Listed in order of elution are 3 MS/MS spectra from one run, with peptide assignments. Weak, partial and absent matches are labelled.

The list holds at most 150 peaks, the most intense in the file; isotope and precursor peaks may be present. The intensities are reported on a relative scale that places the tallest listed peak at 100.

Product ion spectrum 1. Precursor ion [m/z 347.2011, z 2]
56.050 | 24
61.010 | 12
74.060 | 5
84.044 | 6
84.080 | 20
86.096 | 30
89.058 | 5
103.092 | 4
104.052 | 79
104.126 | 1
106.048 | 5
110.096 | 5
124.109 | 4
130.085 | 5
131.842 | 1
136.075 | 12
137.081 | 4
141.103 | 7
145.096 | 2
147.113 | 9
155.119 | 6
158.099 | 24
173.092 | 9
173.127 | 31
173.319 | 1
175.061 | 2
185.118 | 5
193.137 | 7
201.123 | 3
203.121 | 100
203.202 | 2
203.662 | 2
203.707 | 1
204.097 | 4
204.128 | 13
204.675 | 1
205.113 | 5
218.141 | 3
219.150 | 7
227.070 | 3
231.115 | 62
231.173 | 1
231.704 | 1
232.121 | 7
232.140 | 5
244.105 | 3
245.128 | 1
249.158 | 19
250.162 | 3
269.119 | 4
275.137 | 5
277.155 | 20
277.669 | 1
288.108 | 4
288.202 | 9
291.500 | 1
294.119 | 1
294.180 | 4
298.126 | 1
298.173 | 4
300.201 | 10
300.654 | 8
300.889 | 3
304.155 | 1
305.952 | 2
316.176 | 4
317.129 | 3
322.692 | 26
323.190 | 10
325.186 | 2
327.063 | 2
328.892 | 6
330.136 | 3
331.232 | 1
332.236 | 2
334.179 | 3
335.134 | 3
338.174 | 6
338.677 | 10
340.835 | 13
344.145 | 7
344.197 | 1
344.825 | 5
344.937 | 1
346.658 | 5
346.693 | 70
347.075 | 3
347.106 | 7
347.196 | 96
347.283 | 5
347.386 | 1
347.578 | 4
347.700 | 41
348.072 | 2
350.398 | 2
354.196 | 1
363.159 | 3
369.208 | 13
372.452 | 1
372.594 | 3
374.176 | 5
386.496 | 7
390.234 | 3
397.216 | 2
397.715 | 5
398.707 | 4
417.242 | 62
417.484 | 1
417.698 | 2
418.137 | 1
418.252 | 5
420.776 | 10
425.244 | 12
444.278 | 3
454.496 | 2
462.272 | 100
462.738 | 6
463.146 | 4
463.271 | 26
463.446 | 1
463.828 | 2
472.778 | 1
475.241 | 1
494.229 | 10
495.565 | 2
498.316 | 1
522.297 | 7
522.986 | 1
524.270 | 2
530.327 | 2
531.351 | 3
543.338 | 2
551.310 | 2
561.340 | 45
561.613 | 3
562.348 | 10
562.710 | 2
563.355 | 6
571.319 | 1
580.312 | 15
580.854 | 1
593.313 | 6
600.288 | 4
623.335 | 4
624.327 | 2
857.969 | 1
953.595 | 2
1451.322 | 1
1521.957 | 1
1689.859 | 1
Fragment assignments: none made
Leading candidate: no confident match

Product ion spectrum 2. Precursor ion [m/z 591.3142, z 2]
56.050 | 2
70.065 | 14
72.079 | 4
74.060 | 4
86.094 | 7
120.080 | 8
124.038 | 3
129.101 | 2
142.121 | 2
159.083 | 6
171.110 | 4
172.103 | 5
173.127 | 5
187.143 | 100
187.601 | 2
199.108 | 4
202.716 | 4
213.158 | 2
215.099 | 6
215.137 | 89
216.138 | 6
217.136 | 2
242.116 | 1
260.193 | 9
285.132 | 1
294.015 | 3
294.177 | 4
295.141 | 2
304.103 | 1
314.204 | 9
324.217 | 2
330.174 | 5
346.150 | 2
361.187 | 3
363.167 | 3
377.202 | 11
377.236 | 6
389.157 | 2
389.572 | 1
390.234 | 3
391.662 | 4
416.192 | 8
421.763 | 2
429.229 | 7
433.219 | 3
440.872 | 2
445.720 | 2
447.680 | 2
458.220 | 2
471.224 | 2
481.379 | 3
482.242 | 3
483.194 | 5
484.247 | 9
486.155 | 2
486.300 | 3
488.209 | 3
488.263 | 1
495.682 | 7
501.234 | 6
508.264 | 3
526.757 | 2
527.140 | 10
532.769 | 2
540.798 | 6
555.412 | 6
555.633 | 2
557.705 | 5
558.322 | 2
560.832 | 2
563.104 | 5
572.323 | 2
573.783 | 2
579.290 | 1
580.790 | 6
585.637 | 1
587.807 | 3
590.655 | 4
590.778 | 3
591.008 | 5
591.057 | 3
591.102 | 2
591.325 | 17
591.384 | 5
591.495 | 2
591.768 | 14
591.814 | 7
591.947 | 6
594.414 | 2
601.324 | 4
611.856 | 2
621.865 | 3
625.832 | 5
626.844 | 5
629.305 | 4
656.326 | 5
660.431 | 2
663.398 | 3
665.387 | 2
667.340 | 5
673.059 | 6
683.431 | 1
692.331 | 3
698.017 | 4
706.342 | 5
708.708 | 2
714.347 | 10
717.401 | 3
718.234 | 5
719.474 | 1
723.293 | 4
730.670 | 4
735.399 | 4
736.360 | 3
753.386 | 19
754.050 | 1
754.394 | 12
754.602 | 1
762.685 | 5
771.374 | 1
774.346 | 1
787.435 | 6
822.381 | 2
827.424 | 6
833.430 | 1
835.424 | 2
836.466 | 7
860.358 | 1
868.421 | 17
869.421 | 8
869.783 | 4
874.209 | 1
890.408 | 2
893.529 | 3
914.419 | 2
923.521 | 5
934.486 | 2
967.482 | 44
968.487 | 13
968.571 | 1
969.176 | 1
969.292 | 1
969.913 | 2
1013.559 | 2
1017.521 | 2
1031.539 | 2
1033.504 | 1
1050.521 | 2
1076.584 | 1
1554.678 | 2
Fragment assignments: 294.177 [y2], 656.326 [y5], 753.386 [y6], 377.202 [y6^2], 868.421 [y7], 967.482 [y8], 484.247 [y8^2], 540.798 [y9^2], 215.137 [b2], 314.204 [b3], 429.229 [b4], 129.101 [y1-H2O], 736.360 [y6-NH3], 508.264 [b5-H2O], 1017.521 [b9-H2O], 74.060 [a1], 187.143 [a2], 171.110 [PT-CO internal], 199.108 [PT internal], 213.158 [IV internal], 215.099 [VD internal], 295.141 [FF internal], 363.167 [TNF internal], 70.065 [immonium P], 72.079 [immonium V], 86.094 [immonium L/I], 120.080 [immonium F], 754.394 [y6+i], 869.421 [y7+i], 968.487 [y8+i]
Leading candidate: TIVDPTNFFK (fairly high)
Chemical formula: C56H84N12O16

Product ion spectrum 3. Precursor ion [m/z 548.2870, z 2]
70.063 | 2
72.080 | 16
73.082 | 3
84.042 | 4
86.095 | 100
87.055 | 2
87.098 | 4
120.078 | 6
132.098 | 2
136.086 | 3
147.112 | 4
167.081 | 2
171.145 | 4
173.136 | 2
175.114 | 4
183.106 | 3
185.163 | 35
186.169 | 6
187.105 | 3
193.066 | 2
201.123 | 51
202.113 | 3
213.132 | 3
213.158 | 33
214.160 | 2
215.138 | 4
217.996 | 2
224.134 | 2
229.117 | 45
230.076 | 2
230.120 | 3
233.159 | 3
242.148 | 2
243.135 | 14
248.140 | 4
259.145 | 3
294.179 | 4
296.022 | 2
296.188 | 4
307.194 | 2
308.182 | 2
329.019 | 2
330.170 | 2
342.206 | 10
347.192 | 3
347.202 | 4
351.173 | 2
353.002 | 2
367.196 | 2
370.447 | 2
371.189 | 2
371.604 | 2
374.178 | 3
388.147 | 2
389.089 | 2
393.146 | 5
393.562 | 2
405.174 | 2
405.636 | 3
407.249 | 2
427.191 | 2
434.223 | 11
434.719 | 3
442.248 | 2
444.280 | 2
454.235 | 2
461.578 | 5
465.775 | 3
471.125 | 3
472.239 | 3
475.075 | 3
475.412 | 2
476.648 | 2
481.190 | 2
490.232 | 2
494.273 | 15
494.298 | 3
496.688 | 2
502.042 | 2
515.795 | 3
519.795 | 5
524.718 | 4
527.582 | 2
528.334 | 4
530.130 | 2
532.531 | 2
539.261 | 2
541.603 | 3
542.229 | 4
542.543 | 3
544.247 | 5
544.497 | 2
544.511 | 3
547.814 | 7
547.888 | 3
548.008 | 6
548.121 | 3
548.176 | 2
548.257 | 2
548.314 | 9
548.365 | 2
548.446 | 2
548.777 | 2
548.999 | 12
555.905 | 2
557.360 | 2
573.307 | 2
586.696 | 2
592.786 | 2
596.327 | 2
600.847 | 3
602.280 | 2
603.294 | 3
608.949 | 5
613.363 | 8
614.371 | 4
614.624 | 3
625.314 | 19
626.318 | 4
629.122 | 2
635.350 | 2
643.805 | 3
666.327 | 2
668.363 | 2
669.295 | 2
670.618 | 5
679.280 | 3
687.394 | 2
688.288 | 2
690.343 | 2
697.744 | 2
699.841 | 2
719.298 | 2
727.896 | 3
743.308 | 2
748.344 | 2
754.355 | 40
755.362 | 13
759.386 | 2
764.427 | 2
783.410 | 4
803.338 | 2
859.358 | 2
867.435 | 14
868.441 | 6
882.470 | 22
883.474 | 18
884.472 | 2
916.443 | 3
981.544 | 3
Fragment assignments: 347.202 [y3], 494.273 [y4], 625.314 [y5], 754.355 [y6], 867.435 [y7], 434.223 [y7^2], 229.117 [b2], 342.206 [b3], 602.280 [b5], 201.123 [a2], 215.138 [IE-CO internal], 243.135 [IE internal], 86.095 [immonium L/I], 120.078 [immonium F], 87.098 [immonium L/I+i], 230.120 [b2+i], 626.318 [y5+i], 755.362 [y6+i], 868.441 [y7+i]
Leading candidate: DLIEMFTAR (very low)

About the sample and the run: The analysed material came from Morus alba. Recorded for this sample: material: suspension culture cells; extract: total protein, phenol extraction, tryptic digest; treatment: control (unelicited); time: 24 h. Proteolysis: trypsin. The spectra come from 6550 iFunnel Q-TOF LC/MS, and fragmentation was by CID.